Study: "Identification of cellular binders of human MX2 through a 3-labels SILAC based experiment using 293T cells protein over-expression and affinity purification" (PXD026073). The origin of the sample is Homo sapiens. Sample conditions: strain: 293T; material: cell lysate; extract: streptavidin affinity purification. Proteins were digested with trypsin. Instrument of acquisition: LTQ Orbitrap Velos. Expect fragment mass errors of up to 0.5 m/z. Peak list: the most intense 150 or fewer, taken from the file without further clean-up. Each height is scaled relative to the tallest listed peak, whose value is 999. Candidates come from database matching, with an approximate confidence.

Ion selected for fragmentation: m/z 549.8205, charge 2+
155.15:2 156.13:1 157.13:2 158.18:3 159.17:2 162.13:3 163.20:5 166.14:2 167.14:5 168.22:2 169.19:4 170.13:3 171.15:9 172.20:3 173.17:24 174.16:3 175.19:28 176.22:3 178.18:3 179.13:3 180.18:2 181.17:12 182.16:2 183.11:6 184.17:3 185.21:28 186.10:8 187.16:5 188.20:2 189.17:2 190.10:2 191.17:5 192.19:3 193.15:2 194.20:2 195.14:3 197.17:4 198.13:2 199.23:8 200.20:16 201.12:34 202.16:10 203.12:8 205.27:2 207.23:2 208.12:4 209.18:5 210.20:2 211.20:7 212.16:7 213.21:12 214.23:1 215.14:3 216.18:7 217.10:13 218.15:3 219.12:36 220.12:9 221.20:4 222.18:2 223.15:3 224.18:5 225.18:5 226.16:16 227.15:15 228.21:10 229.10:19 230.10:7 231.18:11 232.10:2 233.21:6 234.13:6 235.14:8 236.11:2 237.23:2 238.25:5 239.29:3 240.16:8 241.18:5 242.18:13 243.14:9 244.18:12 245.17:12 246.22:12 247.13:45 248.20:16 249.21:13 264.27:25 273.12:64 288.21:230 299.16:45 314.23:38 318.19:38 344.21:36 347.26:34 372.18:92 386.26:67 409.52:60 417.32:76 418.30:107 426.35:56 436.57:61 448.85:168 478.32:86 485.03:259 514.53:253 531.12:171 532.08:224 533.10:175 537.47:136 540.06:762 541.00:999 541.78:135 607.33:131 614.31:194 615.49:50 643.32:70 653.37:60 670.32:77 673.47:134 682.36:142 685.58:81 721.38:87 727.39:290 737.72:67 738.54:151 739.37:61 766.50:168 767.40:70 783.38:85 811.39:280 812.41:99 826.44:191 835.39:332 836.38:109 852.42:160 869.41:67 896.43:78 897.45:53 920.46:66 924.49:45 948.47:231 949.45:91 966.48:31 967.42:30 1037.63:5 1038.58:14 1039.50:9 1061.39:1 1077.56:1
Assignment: R[+6.0201]LAMENNIK[+4.0251] 0.70
Measured neutral mass: 1097.626 Da
Ion assignments:
264.27: y2
347.26: b3
418.30: b7++
478.32: b4
541.00: prec-H2O++
607.33: b5
721.38: b6
835.39: b7
836.38: b7 isotope
920.46: a8
948.47: b8
949.45: b8 isotope